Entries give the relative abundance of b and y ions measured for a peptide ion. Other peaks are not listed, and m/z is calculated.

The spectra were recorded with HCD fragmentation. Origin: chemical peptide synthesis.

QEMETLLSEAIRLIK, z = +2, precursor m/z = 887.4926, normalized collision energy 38
(147.113,200) y1
(258.108,390) b2
(389.149,170) b3
(518.192,90) b4
(529.382,130) y4
(642.466,60) y5
(713.503,250) y6
(842.546,150) y7
(929.578,999) y8
(1042.662,939) y9
(1155.746,370) y10
(1256.794,400) y11
(1385.836,250) y12
(1516.877,280) y13

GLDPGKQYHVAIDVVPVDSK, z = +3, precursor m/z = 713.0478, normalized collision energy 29
(147.113,110) y1
(171.113,250) b2
(234.145,450) y2
(286.140,240) b3
(349.172,130) y3
(440.214,20) b5
(448.240,20) y4
(498.749,679) b9 2+
(545.293,999) y5
(548.283,340) b10 2+
(568.309,30) b6
(583.801,350) b11 2+
(639.856,40) y12 2+
(640.343,140) b12 2+
(644.361,200) y6
(696.367,30) b7
(697.857,320) b13 2+
(743.430,150) y7
(747.391,190) b14 2+
(785.417,40) y14 2+
(796.925,130) b15 2+
(849.465,30) y15 2+
(858.457,310) y8
(877.975,50) y16 2+
(926.502,410) y17 2+
(952.499,40) b18 2+
(971.541,220) y9
(984.015,70) y18 2+
(996.490,100) b9
(1042.578,400) y10
(1095.558,20) b10
(1141.646,90) y11
(1278.705,20) y12
(1279.679,30) b12
(1592.843,30) b15

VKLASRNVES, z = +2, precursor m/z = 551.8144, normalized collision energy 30
(106.050,60) y1
(228.171,270) b2
(235.092,20) y2
(341.255,100) b3
(412.292,20) b4
(434.772,50) b8 2+
(499.293,210) b9 2+
(502.280,400) y9 2+
(604.305,30) y5
(655.425,10) b6
(691.337,140) y6
(762.374,430) y7
(769.468,20) b7
(868.536,40) b8
(875.458,999) y8
(1003.553,30) y9